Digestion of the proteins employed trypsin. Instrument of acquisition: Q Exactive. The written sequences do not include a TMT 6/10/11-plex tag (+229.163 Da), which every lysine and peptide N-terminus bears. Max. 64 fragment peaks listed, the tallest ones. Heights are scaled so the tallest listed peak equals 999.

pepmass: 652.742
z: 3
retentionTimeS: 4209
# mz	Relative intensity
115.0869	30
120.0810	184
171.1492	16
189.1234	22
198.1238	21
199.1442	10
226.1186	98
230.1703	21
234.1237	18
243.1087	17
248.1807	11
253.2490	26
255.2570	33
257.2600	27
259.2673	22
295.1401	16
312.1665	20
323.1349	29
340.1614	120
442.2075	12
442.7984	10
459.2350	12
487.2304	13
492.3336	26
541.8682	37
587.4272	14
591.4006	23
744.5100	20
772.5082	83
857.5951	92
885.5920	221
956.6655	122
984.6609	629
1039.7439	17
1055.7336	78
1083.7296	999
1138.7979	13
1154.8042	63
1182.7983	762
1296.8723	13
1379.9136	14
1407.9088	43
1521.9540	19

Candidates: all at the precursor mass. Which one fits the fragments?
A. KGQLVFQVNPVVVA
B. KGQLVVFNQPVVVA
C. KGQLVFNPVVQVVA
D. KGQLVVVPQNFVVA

D

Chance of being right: 99%
Marked peaks:
189.1234,y2
587.4272,b1
772.5082,b3
885.5920,b4
984.6609,b5
1083.7296,b6
1182.7983,b7
1407.9088,b9
1521.9540,b10
744.5100,a3
857.5951,a4
956.6655,a5
1055.7336,a6
1154.8042,a7
1379.9136,a9
171.1492,internal VV-CO
198.1238,internal PQ-CO
199.1442,internal VV
226.1186,internal PQ
243.1087,internal QN
340.1614,internal PQN
487.2304,internal PQNF
120.0810,immonium F
230.1703,whole tag